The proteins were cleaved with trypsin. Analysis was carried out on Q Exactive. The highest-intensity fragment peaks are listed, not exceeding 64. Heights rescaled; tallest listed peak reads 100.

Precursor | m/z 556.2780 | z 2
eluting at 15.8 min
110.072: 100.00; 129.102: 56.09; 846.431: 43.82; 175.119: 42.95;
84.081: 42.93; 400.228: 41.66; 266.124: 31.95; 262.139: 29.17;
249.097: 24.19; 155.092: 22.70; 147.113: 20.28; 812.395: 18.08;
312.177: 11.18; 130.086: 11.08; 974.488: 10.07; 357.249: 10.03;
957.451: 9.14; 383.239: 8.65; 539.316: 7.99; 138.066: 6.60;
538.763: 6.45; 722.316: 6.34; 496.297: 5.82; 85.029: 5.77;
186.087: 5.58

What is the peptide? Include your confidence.
HQAQEQKDK
P(correct): 99%
Could also be: -

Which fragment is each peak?
imm. K-NH3 at 84.081, imm. H at 110.072, y1-H2O at 129.102, y1-NH3 at 130.086, y1 at 147.113, b2-NH3 at 249.097, y2 at 262.139, b2 at 266.124, b6 at 722.316, y7 at 846.431, y8 at 974.488

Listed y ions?
y1, y2, y7 and y8.

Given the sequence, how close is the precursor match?
Calc. m/z 556.2782, error -0.3 ppm.